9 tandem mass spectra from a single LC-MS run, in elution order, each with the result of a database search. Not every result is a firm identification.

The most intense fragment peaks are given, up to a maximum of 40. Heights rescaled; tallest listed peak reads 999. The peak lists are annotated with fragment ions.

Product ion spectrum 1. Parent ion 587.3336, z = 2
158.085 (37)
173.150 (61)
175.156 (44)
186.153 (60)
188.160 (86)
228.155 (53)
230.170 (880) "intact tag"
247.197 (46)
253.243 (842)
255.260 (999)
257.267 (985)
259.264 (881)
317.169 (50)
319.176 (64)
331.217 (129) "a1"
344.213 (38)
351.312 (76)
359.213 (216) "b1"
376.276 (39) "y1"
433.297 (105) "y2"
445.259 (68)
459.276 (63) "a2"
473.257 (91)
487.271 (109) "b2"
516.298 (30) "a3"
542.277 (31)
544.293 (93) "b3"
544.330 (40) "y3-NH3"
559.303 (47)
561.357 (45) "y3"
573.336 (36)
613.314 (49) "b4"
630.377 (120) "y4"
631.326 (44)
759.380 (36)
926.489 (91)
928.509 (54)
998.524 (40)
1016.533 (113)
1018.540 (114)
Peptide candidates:
- [+229.1629]-EQGS[-18.0106]QGK[+229.1629] | weak, 40%

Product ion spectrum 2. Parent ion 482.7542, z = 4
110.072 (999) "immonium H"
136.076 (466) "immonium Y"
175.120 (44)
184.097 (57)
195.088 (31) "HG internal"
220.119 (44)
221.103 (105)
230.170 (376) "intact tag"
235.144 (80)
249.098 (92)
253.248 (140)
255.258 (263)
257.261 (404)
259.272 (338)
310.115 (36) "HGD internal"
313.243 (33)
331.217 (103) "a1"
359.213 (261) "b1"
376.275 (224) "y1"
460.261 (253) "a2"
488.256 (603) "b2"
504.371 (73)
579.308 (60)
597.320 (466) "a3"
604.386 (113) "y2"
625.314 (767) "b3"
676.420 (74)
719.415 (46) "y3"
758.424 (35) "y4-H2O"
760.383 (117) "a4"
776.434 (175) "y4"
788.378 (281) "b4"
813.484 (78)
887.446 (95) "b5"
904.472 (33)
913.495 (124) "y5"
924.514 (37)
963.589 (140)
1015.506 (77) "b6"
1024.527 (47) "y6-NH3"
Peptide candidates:
- [+229.1629]-EEHYVQHGDK[+100.0160]K[+229.1629] | strong, 90%
Modified residues: a TMT 6/10/11-plex tag on the N-terminus, succinylation on K10 and a TMT 6/10/11-plex tag on K11
Elemental formula: C79[13C]8H132N20[15N]2O27
Precursor mass error: +1.8 ppm
Matched intensity: 73%
Organism: Pisum sativum

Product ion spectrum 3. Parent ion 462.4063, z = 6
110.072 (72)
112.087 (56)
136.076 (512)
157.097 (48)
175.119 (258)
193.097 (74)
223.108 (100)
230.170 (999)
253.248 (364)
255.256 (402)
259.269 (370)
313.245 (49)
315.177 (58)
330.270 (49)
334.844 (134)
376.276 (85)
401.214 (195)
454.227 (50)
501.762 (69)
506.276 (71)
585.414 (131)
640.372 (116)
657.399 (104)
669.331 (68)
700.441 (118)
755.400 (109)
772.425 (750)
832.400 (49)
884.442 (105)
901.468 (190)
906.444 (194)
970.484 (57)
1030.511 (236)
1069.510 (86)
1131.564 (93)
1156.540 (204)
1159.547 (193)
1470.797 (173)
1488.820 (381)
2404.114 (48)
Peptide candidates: no reliable match

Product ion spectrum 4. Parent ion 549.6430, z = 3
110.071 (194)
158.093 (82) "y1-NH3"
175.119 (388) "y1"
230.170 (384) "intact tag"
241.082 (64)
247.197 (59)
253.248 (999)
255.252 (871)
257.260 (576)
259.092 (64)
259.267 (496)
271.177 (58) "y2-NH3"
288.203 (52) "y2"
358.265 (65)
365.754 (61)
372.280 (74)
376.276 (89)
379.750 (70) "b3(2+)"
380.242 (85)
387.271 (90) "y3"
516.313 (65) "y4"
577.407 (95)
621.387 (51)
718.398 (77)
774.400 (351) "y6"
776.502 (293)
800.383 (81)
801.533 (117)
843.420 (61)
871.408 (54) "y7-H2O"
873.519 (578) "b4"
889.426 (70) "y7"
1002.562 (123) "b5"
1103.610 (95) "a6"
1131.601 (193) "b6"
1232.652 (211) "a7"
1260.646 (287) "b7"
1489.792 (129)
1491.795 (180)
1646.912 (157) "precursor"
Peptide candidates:
- [+229.1629]-K[+229.1629]GNN[+0.9840]EEEVIR | very strong, 98%
Modified residues: a TMT 6/10/11-plex tag on the N-terminus, a TMT 6/10/11-plex tag on K1 and deamidation on N4
Elemental formula: C64[13C]8H121N17[15N]2O24
Precursor mass error: +1.9 ppm
Matched intensity: 41%
Organism: Pisum sativum

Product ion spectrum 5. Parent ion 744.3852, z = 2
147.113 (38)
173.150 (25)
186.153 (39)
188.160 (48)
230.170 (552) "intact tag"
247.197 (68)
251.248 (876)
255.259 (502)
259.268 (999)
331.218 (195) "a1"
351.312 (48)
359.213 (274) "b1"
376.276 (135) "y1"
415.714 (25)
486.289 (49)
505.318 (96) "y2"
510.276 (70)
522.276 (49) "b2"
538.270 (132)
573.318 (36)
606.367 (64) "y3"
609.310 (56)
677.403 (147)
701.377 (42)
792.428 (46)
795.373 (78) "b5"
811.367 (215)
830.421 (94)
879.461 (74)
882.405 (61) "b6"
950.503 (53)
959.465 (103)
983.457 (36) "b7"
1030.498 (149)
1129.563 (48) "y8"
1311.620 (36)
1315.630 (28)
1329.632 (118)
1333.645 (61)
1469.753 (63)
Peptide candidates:
- [+229.1629]-EYASDSTEK[+229.1629] | weak, 60%
- [+229.1629]-EYSADSTEK[+229.1629] | very weak, 15%
Two adjacent residues could be the other way round.

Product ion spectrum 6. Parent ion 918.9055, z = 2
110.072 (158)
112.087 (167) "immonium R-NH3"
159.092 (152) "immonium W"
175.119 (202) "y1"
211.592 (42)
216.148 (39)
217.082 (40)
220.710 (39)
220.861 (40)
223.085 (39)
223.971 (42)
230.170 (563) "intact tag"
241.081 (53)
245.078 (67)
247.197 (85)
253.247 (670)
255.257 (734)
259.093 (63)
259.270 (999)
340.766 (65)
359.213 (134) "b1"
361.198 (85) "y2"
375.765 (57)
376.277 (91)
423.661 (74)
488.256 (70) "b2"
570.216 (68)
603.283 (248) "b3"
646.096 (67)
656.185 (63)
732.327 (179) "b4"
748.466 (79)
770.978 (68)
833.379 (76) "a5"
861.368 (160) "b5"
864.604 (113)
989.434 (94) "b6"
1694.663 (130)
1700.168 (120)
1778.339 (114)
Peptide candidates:
- [+229.1629]-EEDEEQVEEEWR selected as M+1 | moderate, 80%
- [+229.1629]-EEDEEQ[+0.9840]VEEEWR | very weak, 10%
The 1 Da shift has two readings: isotope or deamidation.

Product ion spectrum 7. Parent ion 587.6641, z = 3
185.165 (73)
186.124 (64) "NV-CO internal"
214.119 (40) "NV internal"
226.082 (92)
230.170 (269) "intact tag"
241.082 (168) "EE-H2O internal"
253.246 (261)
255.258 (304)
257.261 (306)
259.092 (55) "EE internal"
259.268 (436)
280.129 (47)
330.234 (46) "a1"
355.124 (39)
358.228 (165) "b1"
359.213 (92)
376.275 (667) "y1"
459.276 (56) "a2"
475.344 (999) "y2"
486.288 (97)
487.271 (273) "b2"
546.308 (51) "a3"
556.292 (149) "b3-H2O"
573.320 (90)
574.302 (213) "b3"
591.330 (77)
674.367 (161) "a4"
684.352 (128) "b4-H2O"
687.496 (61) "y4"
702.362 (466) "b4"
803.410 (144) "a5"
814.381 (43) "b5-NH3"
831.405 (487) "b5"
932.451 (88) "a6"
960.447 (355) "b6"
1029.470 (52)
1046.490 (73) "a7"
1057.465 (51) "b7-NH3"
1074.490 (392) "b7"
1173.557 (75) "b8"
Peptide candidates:
- [+229.1629]-QQ[+0.9840]SQEENVIVK[+229.1629] | weak, 40%
- [+229.1629]-Q[+0.9840]QSQEENVIVK[+229.1629] | weak, 40%
- [+229.1629]-QQSQ[+0.9840]EENVIVK[+229.1629] | very weak, 15%
The site of the modification is ambiguous.

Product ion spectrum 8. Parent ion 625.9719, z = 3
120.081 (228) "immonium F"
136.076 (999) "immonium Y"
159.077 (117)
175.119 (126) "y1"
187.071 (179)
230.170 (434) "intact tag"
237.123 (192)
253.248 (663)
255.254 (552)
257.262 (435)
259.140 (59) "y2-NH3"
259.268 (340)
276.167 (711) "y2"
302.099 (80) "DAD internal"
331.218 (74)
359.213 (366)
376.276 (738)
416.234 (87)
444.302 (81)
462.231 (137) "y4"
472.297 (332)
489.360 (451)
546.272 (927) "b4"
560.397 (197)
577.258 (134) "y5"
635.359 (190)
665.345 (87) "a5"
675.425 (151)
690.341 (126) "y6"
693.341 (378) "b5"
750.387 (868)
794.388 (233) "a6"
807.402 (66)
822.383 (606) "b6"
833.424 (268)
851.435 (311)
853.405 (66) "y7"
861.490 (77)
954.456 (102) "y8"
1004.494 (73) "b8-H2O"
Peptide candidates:
- [+229.1629]-GSGDFEVTYLDADTR selected as M+1 | very strong, 99%
Modified residues: a TMT 6/10/11-plex tag on the N-terminus
Elemental formula: C78[13C]4H124N19[15N]O30
Matched intensity: 45%
Organism: Pisum sativum

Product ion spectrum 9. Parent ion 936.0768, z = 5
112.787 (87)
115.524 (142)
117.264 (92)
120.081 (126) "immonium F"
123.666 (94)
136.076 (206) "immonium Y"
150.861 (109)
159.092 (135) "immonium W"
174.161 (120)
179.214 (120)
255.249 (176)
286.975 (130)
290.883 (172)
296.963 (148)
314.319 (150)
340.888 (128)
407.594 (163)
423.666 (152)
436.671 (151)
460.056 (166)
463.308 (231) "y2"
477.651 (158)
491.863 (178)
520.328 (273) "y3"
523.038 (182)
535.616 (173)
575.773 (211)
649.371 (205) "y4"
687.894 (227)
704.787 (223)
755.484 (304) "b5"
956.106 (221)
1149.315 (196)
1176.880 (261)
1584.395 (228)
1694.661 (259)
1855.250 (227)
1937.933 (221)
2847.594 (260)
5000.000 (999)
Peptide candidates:
- [+229.1629]-LLEGLMSSDVGYTVALTAFWAIEVVYQASFASC[+45.9877]VEEGSK[+229.1629] selected as M+1 | weak, 60%

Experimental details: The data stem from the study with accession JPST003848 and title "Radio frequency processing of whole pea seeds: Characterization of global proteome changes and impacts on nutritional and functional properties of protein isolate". The sample was obtained from Lathyrus oleraceus subsp. oleraceus. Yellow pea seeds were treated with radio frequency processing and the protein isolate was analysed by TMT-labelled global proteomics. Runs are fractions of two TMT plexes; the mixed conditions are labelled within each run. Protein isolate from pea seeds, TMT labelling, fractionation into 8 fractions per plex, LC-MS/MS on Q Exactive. Recorded for this sample: material: seed protein isolate. Proteins were cut into peptides with trypsin. Instrument for these spectra: Q Exactive.